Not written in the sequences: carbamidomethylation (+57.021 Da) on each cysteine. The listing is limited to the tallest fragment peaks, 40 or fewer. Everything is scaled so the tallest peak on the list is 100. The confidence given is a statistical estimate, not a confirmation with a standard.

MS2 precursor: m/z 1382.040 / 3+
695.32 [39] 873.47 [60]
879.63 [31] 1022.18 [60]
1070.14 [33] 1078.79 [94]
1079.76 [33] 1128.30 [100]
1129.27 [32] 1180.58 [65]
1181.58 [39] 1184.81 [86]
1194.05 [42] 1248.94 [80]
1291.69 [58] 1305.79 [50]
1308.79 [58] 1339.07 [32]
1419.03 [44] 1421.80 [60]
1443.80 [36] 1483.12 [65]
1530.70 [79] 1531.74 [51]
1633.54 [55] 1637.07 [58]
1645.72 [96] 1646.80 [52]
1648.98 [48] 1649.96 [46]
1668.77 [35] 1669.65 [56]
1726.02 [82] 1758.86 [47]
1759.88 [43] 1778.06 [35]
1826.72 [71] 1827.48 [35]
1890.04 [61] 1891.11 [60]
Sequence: DQTRKEDELNSVDDIHFLVLQNLIQSTLALSDSQMK
ID confidence: 0.90
Other possibilities: -
Modifications: none
Molecular formula: C177H291N49O63S
Share of listed intensity explained: 76%
Backbone bonds with an ion: 17 of 35
Protein: General transcription factor 3C polypeptide 1 (GTF3C1, Q12789)
Location: 1410-1445
Organism: Homo sapiens
Measured neutral mass: 4143.098 Da
Residues the ladder does not order: D1-D7, E8-D13, H16-F17, S26-L28, S31-D32, S33-K36
Ion assignments: 695.32 y6 | 873.47 b7 | 1022.18 b17 2+ | 1078.79 b18 2+ | 1128.30 b19 2+ | 1180.58 y11 | 1181.58 y11 iso1 | 1184.81 b20 2+ | 1194.05 y21 2+ | 1248.94 b21 2+ | 1305.79 b22 2+ | 1308.79 y12 | 1419.03 b24 2+ | 1421.80 y13 | 1483.12 b25 2+ | 1530.70 b13 | 1531.74 b13 iso1 | 1633.54 b28 2+ | 1645.72 b14 | 1646.80 b14 iso1 | 1648.98 y15 | 1649.96 y15 iso1 | 1668.77 b29 2+ | 1758.86 b15 | 1759.88 b15 iso1 | 1826.72 b32 2+ | 1890.04 y17 | 1891.11 y17 iso1

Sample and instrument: Sample from Homo sapiens. Sample details: extract: chromatin immunoprecipitation, on-bead tryptic digest. Enzymatic digestion was performed using trypsin. MS/MS on LTQ Orbitrap Velos, fragmentation by CID. Fragment tolerance: 0.5 m/z.